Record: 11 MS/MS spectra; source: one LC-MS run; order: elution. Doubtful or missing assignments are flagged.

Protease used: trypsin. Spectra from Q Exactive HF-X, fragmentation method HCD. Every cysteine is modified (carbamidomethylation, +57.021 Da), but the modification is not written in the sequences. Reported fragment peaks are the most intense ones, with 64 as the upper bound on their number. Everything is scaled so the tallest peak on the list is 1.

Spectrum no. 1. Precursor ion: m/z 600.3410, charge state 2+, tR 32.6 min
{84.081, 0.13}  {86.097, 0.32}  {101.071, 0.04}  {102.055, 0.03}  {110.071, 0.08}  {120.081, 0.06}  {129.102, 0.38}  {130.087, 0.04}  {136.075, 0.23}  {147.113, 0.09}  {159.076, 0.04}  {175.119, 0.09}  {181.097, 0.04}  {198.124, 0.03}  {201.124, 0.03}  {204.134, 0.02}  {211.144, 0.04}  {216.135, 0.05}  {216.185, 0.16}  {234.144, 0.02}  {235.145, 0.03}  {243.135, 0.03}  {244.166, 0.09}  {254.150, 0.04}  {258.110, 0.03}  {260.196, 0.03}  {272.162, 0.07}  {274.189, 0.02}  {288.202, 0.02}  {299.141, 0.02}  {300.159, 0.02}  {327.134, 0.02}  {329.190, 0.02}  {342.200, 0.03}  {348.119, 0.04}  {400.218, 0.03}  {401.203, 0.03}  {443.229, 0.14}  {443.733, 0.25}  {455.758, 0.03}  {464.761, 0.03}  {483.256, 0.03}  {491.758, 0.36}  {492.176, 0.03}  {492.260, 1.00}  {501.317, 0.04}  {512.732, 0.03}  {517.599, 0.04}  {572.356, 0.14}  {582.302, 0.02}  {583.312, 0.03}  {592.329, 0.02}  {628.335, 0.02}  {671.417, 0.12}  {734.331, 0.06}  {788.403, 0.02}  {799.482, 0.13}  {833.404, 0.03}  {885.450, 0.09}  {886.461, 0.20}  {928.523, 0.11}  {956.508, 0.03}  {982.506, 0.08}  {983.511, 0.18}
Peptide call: not identified

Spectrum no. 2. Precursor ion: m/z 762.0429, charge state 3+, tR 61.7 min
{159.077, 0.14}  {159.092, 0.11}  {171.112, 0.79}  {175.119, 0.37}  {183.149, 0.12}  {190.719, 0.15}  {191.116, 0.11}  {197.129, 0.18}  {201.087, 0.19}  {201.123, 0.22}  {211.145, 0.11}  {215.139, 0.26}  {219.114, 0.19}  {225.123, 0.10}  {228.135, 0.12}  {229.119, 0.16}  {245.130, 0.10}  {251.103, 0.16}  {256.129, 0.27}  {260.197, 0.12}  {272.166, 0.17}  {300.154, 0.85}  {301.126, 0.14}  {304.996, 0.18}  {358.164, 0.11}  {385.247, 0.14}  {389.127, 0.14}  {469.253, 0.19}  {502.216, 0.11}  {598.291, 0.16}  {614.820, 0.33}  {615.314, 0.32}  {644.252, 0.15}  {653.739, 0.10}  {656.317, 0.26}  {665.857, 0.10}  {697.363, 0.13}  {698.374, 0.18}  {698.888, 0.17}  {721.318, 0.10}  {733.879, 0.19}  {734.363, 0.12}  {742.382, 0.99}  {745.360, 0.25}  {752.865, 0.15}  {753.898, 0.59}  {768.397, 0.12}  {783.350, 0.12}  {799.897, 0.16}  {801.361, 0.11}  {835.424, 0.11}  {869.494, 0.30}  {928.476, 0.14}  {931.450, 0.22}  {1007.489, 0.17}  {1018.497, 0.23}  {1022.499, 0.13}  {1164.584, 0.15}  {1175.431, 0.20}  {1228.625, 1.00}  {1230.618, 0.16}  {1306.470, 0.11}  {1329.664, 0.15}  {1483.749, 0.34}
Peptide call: unidentified

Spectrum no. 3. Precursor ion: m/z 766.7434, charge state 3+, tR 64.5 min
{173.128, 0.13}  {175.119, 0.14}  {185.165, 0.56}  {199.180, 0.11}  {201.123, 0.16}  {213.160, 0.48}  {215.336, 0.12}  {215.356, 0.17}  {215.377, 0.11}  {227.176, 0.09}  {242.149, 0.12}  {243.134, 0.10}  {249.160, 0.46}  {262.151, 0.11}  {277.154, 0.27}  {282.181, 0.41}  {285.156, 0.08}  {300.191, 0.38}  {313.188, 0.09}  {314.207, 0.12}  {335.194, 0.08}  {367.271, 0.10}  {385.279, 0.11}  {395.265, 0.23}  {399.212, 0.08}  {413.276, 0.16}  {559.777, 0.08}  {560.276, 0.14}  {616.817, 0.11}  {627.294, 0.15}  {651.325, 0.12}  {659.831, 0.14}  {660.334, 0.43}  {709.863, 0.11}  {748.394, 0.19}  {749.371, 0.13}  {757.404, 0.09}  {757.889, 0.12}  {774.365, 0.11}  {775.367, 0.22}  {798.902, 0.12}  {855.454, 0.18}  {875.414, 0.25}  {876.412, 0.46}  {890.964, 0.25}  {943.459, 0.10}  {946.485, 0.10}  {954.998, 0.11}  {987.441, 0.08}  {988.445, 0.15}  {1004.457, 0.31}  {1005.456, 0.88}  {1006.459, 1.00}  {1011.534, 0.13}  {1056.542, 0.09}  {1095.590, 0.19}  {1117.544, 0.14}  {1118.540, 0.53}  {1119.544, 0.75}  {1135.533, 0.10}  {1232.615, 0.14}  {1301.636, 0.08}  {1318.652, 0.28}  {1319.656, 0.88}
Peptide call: CILKAIEDEKPHLHYITSK as its M+3 isotope
Confidence in the match: uncertain, 60%
Next best: something else - uncertain, 40%
Assignments: [(890.964, "y15²⁺"), (1095.590, "y9"), (748.394, "y6"), (855.454, "y14²⁺"), (798.902, "y13²⁺"), (954.998, "y16²⁺"), (946.485, "y16-NH3²⁺"), (285.156, "b5-NH3²⁺"), (335.194, "y3")]

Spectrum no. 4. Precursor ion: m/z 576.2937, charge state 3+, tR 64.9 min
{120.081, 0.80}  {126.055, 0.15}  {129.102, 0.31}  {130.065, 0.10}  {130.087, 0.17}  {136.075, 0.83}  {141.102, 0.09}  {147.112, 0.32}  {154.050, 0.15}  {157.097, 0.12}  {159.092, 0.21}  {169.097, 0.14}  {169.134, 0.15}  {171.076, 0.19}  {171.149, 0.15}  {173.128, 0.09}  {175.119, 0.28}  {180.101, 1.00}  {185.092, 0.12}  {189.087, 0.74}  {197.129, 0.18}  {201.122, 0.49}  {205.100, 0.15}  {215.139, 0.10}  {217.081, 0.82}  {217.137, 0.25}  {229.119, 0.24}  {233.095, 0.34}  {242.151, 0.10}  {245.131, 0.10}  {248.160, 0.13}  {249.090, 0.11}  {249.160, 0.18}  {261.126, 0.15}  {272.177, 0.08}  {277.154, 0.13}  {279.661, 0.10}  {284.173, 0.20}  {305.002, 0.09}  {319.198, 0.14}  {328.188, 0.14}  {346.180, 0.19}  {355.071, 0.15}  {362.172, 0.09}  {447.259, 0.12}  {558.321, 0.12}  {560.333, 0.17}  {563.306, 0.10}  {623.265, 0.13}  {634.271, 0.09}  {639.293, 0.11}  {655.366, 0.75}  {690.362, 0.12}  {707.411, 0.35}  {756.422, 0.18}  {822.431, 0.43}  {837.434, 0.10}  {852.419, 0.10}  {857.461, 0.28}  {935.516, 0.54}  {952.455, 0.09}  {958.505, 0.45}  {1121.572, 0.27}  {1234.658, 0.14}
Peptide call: none found

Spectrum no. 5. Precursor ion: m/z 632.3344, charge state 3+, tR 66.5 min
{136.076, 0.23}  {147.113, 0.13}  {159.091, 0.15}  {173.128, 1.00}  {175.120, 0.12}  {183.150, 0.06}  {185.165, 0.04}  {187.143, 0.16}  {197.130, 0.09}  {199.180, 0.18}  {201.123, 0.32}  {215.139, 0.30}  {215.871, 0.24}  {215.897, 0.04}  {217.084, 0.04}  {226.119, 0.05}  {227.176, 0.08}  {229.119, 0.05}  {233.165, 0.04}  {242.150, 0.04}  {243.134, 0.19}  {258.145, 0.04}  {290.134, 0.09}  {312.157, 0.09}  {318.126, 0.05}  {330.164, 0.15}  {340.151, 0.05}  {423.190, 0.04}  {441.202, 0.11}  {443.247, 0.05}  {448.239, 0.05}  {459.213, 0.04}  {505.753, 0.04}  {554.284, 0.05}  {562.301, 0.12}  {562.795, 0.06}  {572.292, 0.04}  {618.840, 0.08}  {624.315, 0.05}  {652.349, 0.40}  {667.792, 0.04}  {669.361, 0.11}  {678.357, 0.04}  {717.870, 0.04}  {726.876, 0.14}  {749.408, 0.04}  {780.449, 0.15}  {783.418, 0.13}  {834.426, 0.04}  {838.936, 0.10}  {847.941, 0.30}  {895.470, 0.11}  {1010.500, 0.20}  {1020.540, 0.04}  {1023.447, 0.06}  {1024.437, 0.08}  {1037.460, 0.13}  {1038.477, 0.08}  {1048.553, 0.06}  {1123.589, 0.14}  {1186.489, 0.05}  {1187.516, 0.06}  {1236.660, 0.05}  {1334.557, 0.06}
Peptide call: TVELDTLLDDKP(+15.99)VQHR
Confidence in the match: uncertain, 40%
Next best: TVELDTLLDDKPVQH(+15.99)R - outside chance, 30%; something else - outside chance, 30%
Too few site-determining ions to place the modification firmly.
Assignments for the leading candidate: [(173.128, "a2"), (652.349, "y5"), (201.123, "b2"), (215.139, "TL internal"), (847.941, "y14²⁺"), (1010.500, "y8"), (243.134, "EL internal"), (199.180, "LL-CO internal"), (187.143, "TL-CO internal"), (330.164, "b3"), (780.449, "y6"), (726.876, "y12²⁺"), (1123.589, "y9"), (783.418, "y13²⁺"), (562.301, "y9²⁺"), (175.120, "y1"), (895.470, "y7"), (669.361, "y11²⁺"), (838.936, "y14-H2O²⁺"), (312.157, "b3-H2O"), (197.130, "TL-H2O internal"), (618.840, "y10²⁺"), (227.176, "LL internal"), (448.239, "y7²⁺"), (229.119, "VE internal"), (443.247, "b4"), (1236.660, "y10"), (242.150, "KP(+15.99) internal"), (505.753, "y8²⁺"), (217.084, "DT internal"), (717.870, "y12-H2O²⁺")]

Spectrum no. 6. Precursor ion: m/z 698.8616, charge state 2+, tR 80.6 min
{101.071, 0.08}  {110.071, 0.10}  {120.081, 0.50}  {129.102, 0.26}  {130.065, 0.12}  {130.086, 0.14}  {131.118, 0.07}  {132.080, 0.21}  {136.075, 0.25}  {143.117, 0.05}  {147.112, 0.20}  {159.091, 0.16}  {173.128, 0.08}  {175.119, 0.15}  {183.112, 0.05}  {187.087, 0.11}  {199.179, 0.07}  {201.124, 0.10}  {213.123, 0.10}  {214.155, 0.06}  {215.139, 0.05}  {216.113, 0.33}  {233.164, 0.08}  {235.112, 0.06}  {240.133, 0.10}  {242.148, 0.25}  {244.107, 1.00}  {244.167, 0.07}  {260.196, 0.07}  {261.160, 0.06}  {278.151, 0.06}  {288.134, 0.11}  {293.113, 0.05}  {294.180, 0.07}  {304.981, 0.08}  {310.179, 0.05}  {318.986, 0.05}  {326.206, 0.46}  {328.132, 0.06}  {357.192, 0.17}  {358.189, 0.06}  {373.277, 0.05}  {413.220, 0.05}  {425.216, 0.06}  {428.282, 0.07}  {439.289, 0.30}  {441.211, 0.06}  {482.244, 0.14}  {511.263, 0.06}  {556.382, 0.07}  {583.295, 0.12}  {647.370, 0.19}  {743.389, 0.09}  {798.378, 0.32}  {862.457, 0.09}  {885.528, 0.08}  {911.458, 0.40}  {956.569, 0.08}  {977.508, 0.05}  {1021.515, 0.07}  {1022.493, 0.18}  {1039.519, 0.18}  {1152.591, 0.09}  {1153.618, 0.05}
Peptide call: GWLQITNTGFMK as its M+1 isotope
Confidence in the match: secure, 99%
Assignments: [(244.107, "b2"), (120.081, "Imm-F"), (911.458, "y8"), (216.113, "a2"), (798.378, "y7"), (129.102, "y1-H2O"), (242.148, "LQ internal"), (147.112, "y1"), (1039.519, "y9"), (1022.493, "y9-NH3"), (357.192, "b3"), (159.091, "Imm-W"), (130.086, "y1-NH3"), (482.244, "y4"), (583.295, "y5"), (1152.591, "y10"), (101.071, "Imm-Q"), (1021.515, "y9-H2O"), (278.151, "y2"), (214.155, "LQ-CO internal"), (511.263, "y9-H2O²⁺"), (425.216, "y3"), (215.139, "IT internal")]

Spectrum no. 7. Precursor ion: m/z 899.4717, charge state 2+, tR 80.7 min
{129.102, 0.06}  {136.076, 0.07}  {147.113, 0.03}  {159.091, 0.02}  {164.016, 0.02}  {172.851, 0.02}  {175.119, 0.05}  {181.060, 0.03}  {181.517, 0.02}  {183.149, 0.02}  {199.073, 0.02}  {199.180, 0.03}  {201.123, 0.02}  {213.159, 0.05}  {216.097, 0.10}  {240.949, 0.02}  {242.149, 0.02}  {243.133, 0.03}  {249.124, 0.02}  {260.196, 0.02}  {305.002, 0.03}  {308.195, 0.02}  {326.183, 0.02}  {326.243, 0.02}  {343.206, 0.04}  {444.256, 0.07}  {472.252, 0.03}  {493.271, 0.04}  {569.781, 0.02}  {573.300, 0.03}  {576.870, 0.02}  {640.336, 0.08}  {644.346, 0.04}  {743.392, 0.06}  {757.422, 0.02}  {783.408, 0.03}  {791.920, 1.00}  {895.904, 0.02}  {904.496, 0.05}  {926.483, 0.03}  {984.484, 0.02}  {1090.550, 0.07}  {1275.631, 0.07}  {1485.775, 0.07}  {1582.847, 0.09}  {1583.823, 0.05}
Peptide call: SQPPIGQWFIAE(+14.02)SPAR
Confidence in the match: uncertain, 40%
Next best: something else - uncertain, 60%
Assignments: [(791.920, "y14²⁺"), (216.097, "b2"), (1582.847, "y14"), (1275.631, "y11"), (1485.775, "y13"), (1090.550, "y9"), (743.392, "y13²⁺"), (175.119, "y1"), (904.496, "y8"), (343.206, "y3"), (644.346, "y6"), (573.300, "y5"), (783.408, "y14-NH3²⁺"), (308.195, "PPI internal"), (159.091, "Imm-W"), (757.422, "y7"), (199.073, "b2-NH3"), (326.183, "y3-NH3")]

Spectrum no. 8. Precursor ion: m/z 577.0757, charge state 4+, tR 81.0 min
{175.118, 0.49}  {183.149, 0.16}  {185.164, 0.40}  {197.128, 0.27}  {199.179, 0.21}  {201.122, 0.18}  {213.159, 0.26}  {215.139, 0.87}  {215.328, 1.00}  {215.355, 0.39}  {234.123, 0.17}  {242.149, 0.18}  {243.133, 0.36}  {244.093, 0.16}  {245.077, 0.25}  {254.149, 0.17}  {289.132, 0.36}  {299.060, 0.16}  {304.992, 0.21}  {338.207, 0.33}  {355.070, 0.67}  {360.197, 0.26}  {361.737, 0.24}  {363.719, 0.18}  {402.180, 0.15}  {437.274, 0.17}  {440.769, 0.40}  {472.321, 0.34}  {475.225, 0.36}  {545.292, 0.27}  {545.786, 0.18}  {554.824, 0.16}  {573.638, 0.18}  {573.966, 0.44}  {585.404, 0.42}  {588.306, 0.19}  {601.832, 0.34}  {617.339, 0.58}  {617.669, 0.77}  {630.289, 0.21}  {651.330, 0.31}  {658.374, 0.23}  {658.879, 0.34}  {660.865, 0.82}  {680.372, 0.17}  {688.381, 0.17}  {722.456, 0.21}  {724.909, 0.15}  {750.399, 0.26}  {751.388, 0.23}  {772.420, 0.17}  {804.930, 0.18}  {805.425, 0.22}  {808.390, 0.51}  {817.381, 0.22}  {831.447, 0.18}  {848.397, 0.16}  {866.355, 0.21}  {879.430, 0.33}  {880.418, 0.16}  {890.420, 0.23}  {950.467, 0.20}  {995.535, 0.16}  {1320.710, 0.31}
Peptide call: ELLVLQCKPDLDGTHLLLAR as its M+1 isotope
Confidence in the match: secure, 99%
Assignments: [(215.139, "a2"), (660.865, "y12²⁺"), (617.669, "y16³⁺+i"), (617.339, "y16³⁺"), (175.118, "y1"), (573.966, "b15³⁺"), (585.404, "y5"), (440.769, "y8²⁺"), (243.133, "b2"), (472.321, "y4"), (338.207, "b3-H2O"), (1320.710, "y12"), (361.737, "y6²⁺"), (722.456, "y6"), (804.930, "y14²⁺"), (437.274, "b4-H2O"), (554.824, "y10²⁺"), (402.180, "LQC internal"), (724.909, "y13²⁺")]

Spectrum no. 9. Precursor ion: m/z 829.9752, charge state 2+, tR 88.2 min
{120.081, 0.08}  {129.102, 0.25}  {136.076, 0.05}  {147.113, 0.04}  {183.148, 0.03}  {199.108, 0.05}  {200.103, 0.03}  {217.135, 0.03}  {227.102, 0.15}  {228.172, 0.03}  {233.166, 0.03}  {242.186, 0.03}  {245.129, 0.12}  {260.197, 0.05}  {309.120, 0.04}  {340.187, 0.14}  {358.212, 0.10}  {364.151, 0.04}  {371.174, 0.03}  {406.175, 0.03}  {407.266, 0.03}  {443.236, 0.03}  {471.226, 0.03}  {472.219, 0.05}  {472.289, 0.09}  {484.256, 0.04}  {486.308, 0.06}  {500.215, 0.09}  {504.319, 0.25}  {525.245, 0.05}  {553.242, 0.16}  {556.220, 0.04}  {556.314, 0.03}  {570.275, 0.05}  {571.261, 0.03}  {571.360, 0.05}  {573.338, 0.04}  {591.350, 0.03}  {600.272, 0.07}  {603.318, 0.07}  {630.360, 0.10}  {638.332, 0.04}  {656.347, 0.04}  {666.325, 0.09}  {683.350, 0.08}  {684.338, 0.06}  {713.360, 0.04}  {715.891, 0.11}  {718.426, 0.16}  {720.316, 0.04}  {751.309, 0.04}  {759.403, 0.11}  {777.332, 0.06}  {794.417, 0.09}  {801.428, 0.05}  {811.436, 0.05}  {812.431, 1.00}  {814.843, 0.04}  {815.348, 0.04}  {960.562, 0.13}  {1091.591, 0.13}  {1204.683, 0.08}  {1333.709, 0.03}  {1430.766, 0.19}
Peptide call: KVPELMEIFVPVTR as its M+1 isotope
Confidence in the match: secure, 99%
Assignments: [(1430.766, "y12"), (718.426, "y6"), (340.187, "PEL internal"), (960.562, "y8"), (1091.591, "y9"), (715.891, "y12²⁺"), (358.212, "y3-NH3"), (472.289, "y4"), (1204.683, "y10"), (120.081, "Imm-F"), (600.272, "PELME internal"), (571.360, "y5"), (713.360, "PELMEI internal"), (228.172, "b2"), (1333.709, "y11"), (471.226, "PELM internal")]

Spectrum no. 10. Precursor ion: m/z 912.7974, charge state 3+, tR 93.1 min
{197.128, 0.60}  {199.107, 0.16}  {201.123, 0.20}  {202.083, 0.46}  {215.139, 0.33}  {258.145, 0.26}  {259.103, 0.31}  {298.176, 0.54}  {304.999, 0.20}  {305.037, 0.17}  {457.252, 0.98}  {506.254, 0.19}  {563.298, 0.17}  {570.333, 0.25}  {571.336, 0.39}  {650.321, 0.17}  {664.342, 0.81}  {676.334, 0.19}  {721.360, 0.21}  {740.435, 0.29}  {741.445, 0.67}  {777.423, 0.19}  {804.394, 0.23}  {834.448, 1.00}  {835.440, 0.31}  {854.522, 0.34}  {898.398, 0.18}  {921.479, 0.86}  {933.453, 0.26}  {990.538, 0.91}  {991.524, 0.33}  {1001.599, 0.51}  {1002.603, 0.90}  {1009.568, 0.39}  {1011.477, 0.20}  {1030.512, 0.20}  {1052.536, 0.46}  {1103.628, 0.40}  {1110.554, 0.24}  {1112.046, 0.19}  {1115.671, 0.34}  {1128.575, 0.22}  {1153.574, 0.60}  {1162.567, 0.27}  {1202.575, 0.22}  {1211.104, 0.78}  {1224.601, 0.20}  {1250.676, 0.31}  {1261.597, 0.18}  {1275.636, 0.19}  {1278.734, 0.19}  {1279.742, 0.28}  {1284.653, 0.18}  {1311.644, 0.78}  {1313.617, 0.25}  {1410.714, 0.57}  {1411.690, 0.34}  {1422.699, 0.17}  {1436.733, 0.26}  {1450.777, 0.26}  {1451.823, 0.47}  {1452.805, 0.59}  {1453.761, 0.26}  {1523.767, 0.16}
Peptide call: LTTPTYGDLNHLVSATMSGITTCLR(+14.02)
Confidence in the match: probable, 85%
Next best: something else - outside chance, 15%
Assignments: [(834.448, "y7"), (921.479, "y8"), (664.342, "y5"), (1211.104, "y22²⁺"), (1311.644, "y12"), (197.128, "b2-H2O"), (1153.574, "y10"), (1410.714, "y13"), (298.176, "b3-H2O"), (1052.536, "y9"), (215.139, "b2"), (1162.567, "y21²⁺"), (258.145, "VSA internal"), (1202.575, "y22-NH3²⁺"), (1030.512, "y19²⁺"), (1224.601, "y11"), (1112.046, "y20²⁺"), (777.423, "y6"), (1261.597, "y23²⁺"), (563.298, "y4"), (1523.767, "y14")]

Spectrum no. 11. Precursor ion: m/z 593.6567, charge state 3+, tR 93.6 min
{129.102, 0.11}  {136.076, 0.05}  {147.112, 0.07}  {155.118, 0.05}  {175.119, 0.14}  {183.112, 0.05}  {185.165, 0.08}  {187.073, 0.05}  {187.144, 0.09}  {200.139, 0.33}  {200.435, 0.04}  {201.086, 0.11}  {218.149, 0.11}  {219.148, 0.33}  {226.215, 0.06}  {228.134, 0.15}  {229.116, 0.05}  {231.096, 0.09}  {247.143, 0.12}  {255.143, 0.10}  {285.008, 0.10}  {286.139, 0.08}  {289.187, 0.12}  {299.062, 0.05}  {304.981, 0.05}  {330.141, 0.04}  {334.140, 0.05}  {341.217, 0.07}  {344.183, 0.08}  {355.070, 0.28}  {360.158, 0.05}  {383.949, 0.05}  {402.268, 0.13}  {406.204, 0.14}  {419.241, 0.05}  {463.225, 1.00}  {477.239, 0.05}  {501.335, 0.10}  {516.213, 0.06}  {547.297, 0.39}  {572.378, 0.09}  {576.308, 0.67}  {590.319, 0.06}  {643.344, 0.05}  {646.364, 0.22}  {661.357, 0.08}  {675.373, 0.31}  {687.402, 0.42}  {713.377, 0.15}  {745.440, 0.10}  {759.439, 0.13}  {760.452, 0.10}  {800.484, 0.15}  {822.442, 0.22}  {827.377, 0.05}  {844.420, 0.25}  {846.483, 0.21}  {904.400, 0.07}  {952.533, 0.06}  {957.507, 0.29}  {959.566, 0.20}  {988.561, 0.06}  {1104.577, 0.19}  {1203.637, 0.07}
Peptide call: unknown